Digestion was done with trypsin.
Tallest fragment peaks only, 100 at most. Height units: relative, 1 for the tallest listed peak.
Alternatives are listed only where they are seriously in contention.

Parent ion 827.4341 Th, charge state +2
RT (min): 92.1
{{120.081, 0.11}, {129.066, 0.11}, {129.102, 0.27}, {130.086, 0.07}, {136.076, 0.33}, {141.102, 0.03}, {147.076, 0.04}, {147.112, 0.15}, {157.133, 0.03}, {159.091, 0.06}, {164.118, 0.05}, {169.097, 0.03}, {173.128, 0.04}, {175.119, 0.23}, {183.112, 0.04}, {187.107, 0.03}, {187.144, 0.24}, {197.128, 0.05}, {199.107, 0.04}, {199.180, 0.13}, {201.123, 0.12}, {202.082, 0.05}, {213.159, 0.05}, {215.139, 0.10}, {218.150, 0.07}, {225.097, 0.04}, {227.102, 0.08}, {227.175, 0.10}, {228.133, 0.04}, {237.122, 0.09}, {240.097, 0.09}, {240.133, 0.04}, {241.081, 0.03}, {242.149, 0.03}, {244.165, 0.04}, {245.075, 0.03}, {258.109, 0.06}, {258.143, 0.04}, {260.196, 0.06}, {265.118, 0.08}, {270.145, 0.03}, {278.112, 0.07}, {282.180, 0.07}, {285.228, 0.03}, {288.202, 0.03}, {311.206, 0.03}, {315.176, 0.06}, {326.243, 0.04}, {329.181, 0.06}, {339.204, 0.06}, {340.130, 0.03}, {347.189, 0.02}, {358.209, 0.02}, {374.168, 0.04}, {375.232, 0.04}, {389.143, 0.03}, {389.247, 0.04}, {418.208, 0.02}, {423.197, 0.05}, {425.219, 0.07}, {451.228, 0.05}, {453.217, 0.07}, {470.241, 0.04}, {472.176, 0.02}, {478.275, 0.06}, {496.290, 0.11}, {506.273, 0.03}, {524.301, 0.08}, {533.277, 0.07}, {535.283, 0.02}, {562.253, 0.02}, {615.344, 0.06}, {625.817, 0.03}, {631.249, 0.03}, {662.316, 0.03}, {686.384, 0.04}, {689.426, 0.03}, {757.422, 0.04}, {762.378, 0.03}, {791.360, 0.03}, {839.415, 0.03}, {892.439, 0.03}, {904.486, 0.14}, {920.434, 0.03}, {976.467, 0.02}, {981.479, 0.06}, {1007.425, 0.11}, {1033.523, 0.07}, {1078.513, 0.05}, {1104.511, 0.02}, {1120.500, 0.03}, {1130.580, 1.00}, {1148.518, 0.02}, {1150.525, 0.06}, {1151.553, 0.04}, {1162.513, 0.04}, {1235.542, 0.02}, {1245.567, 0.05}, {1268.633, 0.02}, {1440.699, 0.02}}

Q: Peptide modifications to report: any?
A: None to report.

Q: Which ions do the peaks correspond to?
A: 120.081 -> immonium F; 169.097 -> b2-H2O+; 175.119 -> y1+; 187.107 -> b2+; 240.133 -> int. AAP; 282.180 -> b3-H2O+; 374.168 -> int. PEF; 389.247 -> y3+; 506.273 -> b5-H2O+; 615.344 -> y5+; 625.817 -> y11-NH3++; 686.384 -> y6+; 757.422 -> y7+; 904.486 -> y8+; 1033.523 -> y9+; 1130.580 -> y10+

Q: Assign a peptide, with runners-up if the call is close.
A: VSLSHPEFAAPEITR
How sure: very strong